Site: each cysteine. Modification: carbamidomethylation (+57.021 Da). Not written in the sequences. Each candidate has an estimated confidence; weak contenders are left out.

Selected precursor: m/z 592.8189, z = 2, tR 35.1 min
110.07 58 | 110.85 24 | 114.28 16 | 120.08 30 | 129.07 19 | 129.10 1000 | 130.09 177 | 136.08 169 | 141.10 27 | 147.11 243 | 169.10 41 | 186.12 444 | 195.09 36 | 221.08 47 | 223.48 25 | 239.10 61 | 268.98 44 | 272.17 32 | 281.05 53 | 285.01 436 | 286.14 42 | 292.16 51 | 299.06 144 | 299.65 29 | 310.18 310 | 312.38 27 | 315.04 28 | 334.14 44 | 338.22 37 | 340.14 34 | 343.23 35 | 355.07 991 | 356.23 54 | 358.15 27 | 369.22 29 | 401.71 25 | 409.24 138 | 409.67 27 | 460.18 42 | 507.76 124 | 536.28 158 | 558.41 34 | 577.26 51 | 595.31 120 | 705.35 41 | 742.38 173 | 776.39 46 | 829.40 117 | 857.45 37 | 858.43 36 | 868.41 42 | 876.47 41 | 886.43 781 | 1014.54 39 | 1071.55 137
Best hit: IGKGSFGEVYK - confident
Formula: C55H85N13O16
Mass error: -0.4 ppm
Explained intensity: 63%
Backbone bonds with an ion: 9 of 10
Source protein: Serine/threonine-protein kinase 25 (STK25, O00506)
Measured neutral mass: 1183.623 Da
Stretches of unproven order: G7-E8
Assigned peaks: 129.10 (y1-H2O+), 886.43 (y8+), 186.12 (int. GK), 310.18 (y2+), 147.11 (y1+), 130.09 (y1-NH3+), 742.38 (y6+), 136.08 (imm(Y)), 536.28 (y10++), 409.24 (y3+), 1071.55 (y10+), 507.76 (y9++), 595.31 (y5+), 829.40 (y7+), 356.23 (b4+), 292.16 (y2-H2O+), 776.39 (b8+), 334.14 (int. FGE), 286.14 (int. GEV), 338.22 (b4-H2O+), 857.45 (b9-H2O+), 858.43 (b9-NH3+), 120.08 (imm(F))

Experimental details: The analysed material came from Homo sapiens. Protease for the digest: trypsin. Fragmentation used: HCD.